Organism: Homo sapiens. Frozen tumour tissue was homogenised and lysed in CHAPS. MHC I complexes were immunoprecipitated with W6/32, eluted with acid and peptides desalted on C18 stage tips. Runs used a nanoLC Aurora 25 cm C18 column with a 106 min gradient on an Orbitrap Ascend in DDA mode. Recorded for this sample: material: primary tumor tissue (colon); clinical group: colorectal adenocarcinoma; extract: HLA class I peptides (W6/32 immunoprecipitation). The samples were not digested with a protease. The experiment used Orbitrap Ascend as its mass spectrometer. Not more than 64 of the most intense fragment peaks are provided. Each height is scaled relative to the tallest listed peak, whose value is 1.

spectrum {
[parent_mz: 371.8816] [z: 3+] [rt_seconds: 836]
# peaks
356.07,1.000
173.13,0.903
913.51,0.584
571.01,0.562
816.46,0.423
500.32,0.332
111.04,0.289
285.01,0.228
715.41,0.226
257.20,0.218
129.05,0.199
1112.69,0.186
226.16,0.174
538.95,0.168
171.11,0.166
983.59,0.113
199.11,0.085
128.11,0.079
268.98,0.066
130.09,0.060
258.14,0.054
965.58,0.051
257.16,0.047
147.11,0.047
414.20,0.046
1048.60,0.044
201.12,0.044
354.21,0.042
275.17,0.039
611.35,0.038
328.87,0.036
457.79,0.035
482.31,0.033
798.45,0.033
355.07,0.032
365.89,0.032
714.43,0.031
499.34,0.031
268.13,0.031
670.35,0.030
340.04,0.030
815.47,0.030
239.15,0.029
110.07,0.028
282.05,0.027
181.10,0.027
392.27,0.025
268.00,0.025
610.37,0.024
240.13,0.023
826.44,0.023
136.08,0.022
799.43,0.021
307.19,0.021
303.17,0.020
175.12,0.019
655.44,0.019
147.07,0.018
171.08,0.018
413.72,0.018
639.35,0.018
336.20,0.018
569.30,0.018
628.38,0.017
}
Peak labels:
  147.11 y1
  275.17 y2
  500.32 y4
  628.38 y5
  715.41 y6
  816.46 y7
  913.51 y8
  201.12 b2
  130.09 y1-NH3
  257.16 y2-H2O
  258.14 y2-NH3
  482.31 y4-H2O
  611.35 y5-NH3
  798.45 y7-H2O
  799.43 y7-NH3
  173.13 a2
  354.21 internal QPK
  414.20 internal PTSQ
  639.35 internal PTSQPK
Candidate: SIPTSQPKQK
Estimated confidence: 0.99
Mods: none; Chemical formula: C48H84N14O16; Theoretical neutral mass: 1112.6190 Da; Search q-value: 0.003; Order taken from the database: S1-I2, P7-K8